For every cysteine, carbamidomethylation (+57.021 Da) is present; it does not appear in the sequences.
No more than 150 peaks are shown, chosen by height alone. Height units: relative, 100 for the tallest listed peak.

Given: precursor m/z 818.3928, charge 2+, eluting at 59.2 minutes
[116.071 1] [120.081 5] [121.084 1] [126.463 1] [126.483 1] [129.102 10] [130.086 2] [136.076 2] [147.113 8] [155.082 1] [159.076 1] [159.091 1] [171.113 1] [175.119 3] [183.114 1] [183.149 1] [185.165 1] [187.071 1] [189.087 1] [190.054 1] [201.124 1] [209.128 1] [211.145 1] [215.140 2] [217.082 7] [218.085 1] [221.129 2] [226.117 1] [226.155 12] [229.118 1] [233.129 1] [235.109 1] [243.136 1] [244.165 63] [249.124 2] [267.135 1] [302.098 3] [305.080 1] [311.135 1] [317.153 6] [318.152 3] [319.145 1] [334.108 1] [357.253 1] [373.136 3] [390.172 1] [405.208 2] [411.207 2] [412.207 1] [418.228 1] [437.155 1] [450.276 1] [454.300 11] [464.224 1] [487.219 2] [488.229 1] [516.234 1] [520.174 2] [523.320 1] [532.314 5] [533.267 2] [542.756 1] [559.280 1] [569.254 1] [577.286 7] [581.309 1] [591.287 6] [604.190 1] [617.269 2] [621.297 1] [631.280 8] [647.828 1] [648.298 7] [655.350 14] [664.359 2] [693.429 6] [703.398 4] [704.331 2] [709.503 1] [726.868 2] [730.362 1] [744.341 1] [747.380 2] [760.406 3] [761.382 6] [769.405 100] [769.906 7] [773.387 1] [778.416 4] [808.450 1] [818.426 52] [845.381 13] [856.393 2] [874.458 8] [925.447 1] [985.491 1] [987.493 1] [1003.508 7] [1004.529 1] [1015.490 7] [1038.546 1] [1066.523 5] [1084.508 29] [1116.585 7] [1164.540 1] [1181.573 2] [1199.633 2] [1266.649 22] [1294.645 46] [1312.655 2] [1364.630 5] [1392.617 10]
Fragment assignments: 147.113 = y1 +K, 244.165 = y2 +P, 357.253 = y3 +L, 454.300 = y4 +P, 621.297 = y5 +S[+79.9663], 581.309 = y10(2+), 704.331 = y12(2+) +MD, 229.118 = b2 +ID, 631.280 = b5 +MDR, 730.362 = b6 +V, 845.381 = b7 +D, 1015.490 = b9 +GL, 1392.617 = b12 +S[+79.9663]PL, 129.102 = y1-H2O, 130.086 = y1-NH3, 226.155 = y2-H2O, 523.320 = y5-H3PO4, 693.429 = y7-H3PO4, 773.387 = y7-H2O, 808.450 = y8-H3PO4, 987.493 = y9-H2O, 532.314 = y10-H3PO4(2+), 655.350 = y12-H3PO4(2+), 1084.508 = b10-H3PO4, 542.756 = b10-H3PO4(2+), 1181.573 = b11-H3PO4, 591.287 = b11-H3PO4(2+), 1294.645 = b12-H3PO4, 647.828 = b12-H3PO4(2+), 201.124 = a2, 1364.630 = a12, 769.405 = p-H3PO4(2+), 171.113 = GL internal, 183.149 = PL-CO internal, 211.145 = PL internal, 769.906 = p-H3PO4(2+) M+1
Candidate sequences: {"IDMDRVDGLS[+79.9663]PLPK": 0.99}
Error: -1.7 ppm; Intensity explained: 63%; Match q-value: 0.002; Protein: Glc8 protein (SMACR_07952, A0A8S8ZSQ0); Position in protein: 169-182; Taxon: Sordaria macrospora; Order not shown by the fragments: I1-D2, M3-D4, G8-L9

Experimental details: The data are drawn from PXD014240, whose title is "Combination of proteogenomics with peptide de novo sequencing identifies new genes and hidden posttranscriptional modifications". The sample was sourced from Sordaria macrospora. Sample details: strain: R19027 (wild type); genotype: wild type; genome: PRJNA391581; material: mycelium; time: 7 days; medium: BMM liquid medium; method: trypsin digestion, pH 8. Proteolysis was carried out with trypsin.